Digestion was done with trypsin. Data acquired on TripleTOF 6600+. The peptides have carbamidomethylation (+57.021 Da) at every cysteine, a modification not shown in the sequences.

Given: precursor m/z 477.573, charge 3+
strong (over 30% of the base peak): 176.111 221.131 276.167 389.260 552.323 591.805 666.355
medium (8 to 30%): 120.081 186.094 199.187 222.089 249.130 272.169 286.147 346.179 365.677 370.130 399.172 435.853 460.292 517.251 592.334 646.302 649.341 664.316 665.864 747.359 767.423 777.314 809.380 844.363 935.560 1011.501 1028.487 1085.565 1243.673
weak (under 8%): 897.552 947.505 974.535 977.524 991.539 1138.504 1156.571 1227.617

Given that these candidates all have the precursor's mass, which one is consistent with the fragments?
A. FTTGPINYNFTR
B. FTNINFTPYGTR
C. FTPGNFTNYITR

Answer C: FTPGNFTNYITR. Looking at matched b and y ions, we get 2 for A, 2 for B and 6 for C.

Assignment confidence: 99%
Ion assignments: F immonium 120.081, a2 221.131, b2 249.130, y2 276.167, b3 346.179, y3 389.260, b5 517.251, y4 552.323, y10++ 591.805, b6-H2O 646.302, y5-NH3 649.341, b6 664.316, y5 666.355, b7-H2O 747.359, y6 767.423, y8-NH3 1011.501, y9 1085.565, b10-NH3 1138.504